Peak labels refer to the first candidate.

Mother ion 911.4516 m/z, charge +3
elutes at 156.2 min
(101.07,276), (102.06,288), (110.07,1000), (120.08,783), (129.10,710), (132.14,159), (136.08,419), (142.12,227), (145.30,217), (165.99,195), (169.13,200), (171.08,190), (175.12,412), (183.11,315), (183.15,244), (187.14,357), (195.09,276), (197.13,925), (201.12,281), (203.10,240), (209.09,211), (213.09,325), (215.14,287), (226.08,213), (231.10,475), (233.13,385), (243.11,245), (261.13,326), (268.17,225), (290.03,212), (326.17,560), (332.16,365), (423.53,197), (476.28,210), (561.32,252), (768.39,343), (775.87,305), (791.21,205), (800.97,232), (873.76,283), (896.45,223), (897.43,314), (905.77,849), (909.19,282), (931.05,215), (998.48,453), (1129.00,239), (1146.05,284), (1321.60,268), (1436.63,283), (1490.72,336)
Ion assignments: y1 175.12, y4 476.28, y6 768.39, y7 897.43, y8 998.48, y11 1321.60, y12 1436.63, y23 3+ 873.76, b2 215.14, b2-H2O 197.13, b3-H2O 326.17, a2 187.14, prec-NH3 3+ 905.77, Q immonium 101.07, E immonium 102.06, H immonium 110.07, Y immonium 136.08
Matches: {"ITEVNQAADKLIDEGHTEYETISR": 0.90}
Molecular formula: C116H186N32O44
Theoretical neutral mass: 2731.3301 Da
Cleavages seen: 9 of 23
Source protein: BMA-SPC-1 (Bma-spc-1, A0A0H5S2L4)
Protein's organism: Brugia malayi
Observed mass: 2731.333 Da

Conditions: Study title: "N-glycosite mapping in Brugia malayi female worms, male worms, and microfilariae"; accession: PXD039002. Sample: Brugia malayi. Digestion was done with trypsin. The mass spectrometer used for acquisition was Q Exactive.